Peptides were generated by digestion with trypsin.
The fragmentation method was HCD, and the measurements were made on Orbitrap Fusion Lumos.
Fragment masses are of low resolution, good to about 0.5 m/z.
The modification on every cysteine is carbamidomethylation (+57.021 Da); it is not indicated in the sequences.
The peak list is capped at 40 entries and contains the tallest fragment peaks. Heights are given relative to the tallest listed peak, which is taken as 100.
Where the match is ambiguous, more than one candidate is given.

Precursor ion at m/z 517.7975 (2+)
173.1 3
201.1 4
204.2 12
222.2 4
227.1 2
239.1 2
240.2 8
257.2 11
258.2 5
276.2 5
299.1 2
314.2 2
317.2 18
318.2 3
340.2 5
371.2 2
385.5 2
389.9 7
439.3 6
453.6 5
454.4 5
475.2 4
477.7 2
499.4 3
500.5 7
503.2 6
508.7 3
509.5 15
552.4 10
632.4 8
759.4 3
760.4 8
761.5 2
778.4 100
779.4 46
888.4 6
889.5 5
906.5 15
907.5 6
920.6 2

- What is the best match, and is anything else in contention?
  KKPELYEK - secure, 99%

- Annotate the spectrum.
  778.4 -> y6 | 779.4 -> y6 isotope | 906.5 -> y7 | 257.2 -> b2 | 552.4 -> y4 | 760.4 -> y6-H2O | 240.2 -> b2-NH3 | 389.9 -> y6 2+ | 907.5 -> y7 isotope | 439.3 -> y3 | 276.2 -> y2 | 759.4 -> b6 | 239.1 -> b2-H2O

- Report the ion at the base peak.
  m/z 778.4 is y6: the last 6 residues (PELYEK), charge 1+.